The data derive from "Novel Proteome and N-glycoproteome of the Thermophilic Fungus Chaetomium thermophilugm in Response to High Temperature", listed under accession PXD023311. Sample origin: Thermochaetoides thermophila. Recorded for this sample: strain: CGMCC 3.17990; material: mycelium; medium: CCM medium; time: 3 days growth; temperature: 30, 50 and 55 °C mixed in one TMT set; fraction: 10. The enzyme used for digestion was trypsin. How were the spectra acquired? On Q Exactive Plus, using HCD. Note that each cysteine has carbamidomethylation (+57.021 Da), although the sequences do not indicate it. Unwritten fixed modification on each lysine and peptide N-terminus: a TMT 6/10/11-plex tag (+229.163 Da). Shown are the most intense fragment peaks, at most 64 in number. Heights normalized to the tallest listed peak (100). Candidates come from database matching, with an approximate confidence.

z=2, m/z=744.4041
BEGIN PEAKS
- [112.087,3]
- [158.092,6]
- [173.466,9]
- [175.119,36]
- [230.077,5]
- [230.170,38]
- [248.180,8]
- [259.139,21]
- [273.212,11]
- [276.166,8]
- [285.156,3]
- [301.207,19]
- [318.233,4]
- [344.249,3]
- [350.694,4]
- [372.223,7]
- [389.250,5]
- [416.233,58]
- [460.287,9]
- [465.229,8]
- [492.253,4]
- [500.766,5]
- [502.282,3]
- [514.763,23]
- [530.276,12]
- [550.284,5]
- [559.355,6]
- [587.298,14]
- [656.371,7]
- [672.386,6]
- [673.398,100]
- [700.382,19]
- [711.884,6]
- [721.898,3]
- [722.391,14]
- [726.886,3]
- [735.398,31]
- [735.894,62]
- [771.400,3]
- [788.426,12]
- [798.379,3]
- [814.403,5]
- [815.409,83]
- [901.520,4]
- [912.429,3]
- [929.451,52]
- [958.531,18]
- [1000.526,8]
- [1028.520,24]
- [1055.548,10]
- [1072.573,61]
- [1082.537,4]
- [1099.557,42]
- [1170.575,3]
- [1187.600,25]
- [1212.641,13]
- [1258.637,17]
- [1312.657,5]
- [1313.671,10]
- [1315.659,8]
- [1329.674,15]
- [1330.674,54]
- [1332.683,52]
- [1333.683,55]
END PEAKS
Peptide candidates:
1. ADNGLDNVAITR, 99%
PTMs: only the fixed ones | Explained intensity: 72% | Cleavages seen: 11 of 11 | Protein match: 2-oxoglutarate dehydrogenase, mitochondrial (CTHT_0001270, G0RZ09) | Species: Chaetomium thermophilum | Measured neutral mass: 1486.794 Da | Order not shown by the fragments: none
Assignments: y1 175.119; y2 276.166; y3 389.250; y4 460.287; y5 559.355; y6 673.398; y7 788.426; y9 958.531; y10 1072.573; y11 1187.600; b1 301.207; b2 416.233; b3 530.276; b4 587.298; b5 700.382; b6 815.409; b7 929.451; b8 1028.520; b9 1099.557; b10 1212.641; y1-NH3 158.092; y2-NH3 259.139; y3-NH3 372.223; y6-NH3 656.371; y7-NH3 771.400; y10-NH3 1055.548; y11-NH3 1170.575; b6-NH3 798.379; b7-NH3 912.429; b9-NH3 1082.537; a1 273.212; a3 502.282; a5 672.386; a8 1000.526; prec-H2O++ 735.398; prec-NH3++ 735.894; internal DN 230.077; internal NGL 285.156; Imm-R-NH3 112.087; intact tag 230.170